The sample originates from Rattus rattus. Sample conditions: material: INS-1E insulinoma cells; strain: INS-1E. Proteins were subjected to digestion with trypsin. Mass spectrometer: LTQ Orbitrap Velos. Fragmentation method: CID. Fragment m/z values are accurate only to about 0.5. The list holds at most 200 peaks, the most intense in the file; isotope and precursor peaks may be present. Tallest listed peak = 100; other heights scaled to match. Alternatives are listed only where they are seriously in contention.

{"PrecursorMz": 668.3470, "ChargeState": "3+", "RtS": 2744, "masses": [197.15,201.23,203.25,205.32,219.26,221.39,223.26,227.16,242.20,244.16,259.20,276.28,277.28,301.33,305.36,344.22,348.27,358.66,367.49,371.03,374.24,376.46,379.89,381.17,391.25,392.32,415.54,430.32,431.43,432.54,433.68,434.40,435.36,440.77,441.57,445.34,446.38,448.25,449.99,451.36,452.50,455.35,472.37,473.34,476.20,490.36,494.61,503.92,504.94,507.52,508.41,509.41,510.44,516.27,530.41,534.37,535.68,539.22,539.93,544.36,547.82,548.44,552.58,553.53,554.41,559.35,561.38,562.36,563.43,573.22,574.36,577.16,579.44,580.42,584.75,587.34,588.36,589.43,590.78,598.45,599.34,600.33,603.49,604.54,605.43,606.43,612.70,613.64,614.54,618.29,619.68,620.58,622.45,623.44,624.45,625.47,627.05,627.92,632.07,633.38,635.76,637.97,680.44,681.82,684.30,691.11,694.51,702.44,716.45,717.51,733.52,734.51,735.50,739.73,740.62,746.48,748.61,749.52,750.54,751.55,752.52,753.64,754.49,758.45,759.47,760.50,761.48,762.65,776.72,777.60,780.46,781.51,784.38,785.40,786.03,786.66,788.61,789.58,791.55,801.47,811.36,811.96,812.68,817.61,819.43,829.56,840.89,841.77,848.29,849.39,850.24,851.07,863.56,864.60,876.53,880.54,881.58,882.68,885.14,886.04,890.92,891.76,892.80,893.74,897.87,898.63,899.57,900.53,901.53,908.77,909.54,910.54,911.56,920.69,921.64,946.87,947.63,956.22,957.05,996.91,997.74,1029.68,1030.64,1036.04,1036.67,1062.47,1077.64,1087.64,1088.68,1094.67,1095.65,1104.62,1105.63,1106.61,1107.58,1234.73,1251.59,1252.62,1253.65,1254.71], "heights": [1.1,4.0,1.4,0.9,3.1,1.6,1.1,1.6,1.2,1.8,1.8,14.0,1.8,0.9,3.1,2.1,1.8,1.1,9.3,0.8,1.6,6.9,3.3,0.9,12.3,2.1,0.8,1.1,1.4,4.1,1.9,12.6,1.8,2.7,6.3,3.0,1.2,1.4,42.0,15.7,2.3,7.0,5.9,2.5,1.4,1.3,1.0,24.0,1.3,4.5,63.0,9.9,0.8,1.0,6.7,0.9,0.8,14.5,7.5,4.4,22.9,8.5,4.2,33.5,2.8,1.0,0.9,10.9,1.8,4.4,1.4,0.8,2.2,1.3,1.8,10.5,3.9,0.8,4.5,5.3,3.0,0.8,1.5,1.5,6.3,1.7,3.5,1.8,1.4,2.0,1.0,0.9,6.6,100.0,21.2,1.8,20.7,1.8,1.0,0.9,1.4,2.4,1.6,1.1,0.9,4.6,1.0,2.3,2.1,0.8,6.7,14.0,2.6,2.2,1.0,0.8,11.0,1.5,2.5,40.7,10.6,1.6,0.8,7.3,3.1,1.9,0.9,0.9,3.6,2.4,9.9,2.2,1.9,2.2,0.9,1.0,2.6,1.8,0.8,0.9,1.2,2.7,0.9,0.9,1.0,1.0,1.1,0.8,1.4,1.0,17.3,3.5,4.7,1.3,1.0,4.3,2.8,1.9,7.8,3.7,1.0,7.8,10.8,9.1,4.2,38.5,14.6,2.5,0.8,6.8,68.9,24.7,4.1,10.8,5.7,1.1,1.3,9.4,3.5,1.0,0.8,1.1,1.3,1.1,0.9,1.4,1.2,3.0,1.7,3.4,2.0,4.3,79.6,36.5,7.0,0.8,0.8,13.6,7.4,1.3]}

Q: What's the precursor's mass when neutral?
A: Applying (m/z − 1.00728) × 3 yields 2002.019 Da.

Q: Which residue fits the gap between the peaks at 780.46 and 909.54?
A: Measured gap 129.08 versus residue mass 129.04: a match to glutamate (E).

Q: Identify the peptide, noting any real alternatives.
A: [iTRAQ8plex]-EQW[Dioxidation]EPVFQDGK[iTRAQ8plex] [high, 90%]

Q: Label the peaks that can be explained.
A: 623.44 y3, 1105.63 b6, 909.54 b4, 508.41 y2, 449.99 y5++, 751.55 y4, 898.63 y5, 1106.61 b6 isotope, 553.53 b6++, 910.54 b4 isotope, 503.92 b5++, 547.82 y7++, 624.45 y3 isotope, 627.05 b7++, 451.36 y1, 899.57 y5 isotope, 734.51 y4-NH3, 1252.62 b7, 434.40 b1 or y1-NH3, 748.61 b9++, 562.36 b2, 752.52 y4 isotope, 780.46 b3, 509.41 y2 isotope, 1253.65 b7 isotope, 733.52 y4-H2O, 605.43 y3-H2O, 1094.67 y7, 1087.64 b6-H2O, 735.50 y4-NH3 isotope, 452.50 y1 isotope, 781.51 b3 isotope, 1095.65 y7 isotope, 563.43 b2 isotope, 606.43 y3-H2O isotope, 1088.68 b6-H2O isotope

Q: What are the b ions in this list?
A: b2, b3, b4, b5, b6, b7 and b9.

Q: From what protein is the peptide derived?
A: Protein FRG1 (Frg1, A0A8I6AQH1, Rattus norvegicus), residues 136 to 146 (other genes whose proteins hold it: 2).

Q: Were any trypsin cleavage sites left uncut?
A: No, none.

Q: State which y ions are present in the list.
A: y1, y2, y3, y4, y5 and y7.